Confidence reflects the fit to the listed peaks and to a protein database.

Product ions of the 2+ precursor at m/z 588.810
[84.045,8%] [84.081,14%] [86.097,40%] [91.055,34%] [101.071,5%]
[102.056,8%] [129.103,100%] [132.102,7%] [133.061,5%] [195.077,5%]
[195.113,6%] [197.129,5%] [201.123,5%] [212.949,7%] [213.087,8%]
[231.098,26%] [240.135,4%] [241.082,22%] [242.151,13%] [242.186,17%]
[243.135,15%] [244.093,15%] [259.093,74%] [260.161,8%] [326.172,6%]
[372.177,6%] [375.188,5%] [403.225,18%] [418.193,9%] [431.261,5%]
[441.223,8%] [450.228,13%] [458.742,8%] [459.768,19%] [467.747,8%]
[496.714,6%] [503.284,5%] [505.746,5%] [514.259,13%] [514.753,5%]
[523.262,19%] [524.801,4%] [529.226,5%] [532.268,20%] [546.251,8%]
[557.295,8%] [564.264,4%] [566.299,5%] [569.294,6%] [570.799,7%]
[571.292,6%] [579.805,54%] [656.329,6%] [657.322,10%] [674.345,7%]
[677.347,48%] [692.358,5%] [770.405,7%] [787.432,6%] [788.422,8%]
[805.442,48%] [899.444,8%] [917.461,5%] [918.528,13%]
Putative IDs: {"EEIKSSKDQL": "high"}
PTMs: none | Formula: C49H85N13O20 | Explained intensity: 65% | Backbone bonds with an ion: 7 of 9 | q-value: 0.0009 | Protein match: Centromere protein F (CENPF, P49454) | Residues: 2655-2664 | Taxon: Homo sapiens | Neutral mass: 1175.605 Da | Order not shown by the fragments: none
Matched peaks:
[84.045,8%] [immonium E-18] [84.081,14%] [immonium K-17] [86.097,40%] [immonium L/I] [91.055,34%] [n/a] [101.071,5%] [immonium Q]
[102.056,8%] [a1] [129.103,100%] [n/a] [132.102,7%] [y1] [133.061,5%] [n/a] [195.077,5%] [n/a]
[195.113,6%] [n/a] [197.129,5%] [n/a] [201.123,5%] [n/a] [212.949,7%] [n/a] [213.087,8%] [n/a]
[231.098,26%] [a2] [240.135,4%] [n/a] [241.082,22%] [b2-18] [242.151,13%] [y2-18] [242.186,17%] [internal IK]
[243.135,15%] [y2-17] [244.093,15%] [internal DQ] [259.093,74%] [b2] [260.161,8%] [y2] [326.172,6%] [n/a]
[372.177,6%] [b3] [375.188,5%] [y3] [403.225,18%] [y7^2+] [418.193,9%] [internal SSKD] [431.261,5%] [internal KSSK]
[441.223,8%] [n/a] [450.228,13%] [b8-18^2+] [458.742,8%] [n/a] [459.768,19%] [y8^2+] [467.747,8%] [n/a]
[496.714,6%] [n/a] [503.284,5%] [y4] [505.746,5%] [n/a] [514.259,13%] [b9-18^2+] [514.753,5%] [b9-17^2+]
[523.262,19%] [b9^2+] [524.801,4%] [n/a] [529.226,5%] [n/a] [532.268,20%] [n/a] [546.251,8%] [n/a]
[557.295,8%] [n/a] [564.264,4%] [n/a] [566.299,5%] [n/a] [569.294,6%] [b5-18] [570.799,7%] [n/a]
[571.292,6%] [n/a] [579.805,54%] [precursor-18^2+] [656.329,6%] [b6-18] [657.322,10%] [n/a] [674.345,7%] [n/a]
[677.347,48%] [y6] [692.358,5%] [n/a] [770.405,7%] [n/a] [787.432,6%] [y7-18] [788.422,8%] [y7-17]
[805.442,48%] [y7] [899.444,8%] [b8-18] [917.461,5%] [b8] [918.528,13%] [y8]

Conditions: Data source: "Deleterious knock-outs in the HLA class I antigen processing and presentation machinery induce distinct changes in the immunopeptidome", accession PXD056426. Species of origin: Homo sapiens. Sample preparation did not include digestion with a protease. Measured on Q Exactive HF (HCD).